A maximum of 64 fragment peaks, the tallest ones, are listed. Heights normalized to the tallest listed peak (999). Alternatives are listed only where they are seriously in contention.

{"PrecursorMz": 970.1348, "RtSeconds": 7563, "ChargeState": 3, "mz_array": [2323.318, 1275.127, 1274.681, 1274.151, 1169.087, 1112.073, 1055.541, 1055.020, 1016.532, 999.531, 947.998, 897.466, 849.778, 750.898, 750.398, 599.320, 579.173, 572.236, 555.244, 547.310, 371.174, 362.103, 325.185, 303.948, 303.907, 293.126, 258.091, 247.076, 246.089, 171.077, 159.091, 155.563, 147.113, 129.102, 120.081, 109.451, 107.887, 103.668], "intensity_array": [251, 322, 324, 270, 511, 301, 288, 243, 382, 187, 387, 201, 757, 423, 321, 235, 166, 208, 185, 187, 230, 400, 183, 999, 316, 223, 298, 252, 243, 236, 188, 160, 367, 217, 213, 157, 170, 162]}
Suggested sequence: N(+0.98)MDPLNDNVTSLLNASSDKFVADLWK
Assignment confidence: fairly high, 85%
Runners-up: none found
Modified residues: deamidation on N1
Theoretical neutral mass: 2907.3960 Da
Precursor error: -4.6 ppm
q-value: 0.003
Taxon: Mus musculus
Residues the ladder does not order: N1-M2, P4-L5, D7-V9, S11-W25
Labelled peaks:
147.113  y1
897.466  y16++
947.998  y17++
1112.073  y20++
1169.087  y21++
1274.151  y23++
849.778  y23+++
247.076  b2
362.103  b3
572.236  b5
129.102  y1-H2O
325.185  int. PLN
120.081  imm F
159.091  imm W

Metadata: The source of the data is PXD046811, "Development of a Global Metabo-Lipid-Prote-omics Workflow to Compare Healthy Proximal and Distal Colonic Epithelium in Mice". The analysed material came from Mus musculus. Experimental condition: genotype: wild type; health: healthy. Protease for the digest: trypsin. Acquisition details: instrument Q Exactive HF-X, fragmentation HCD.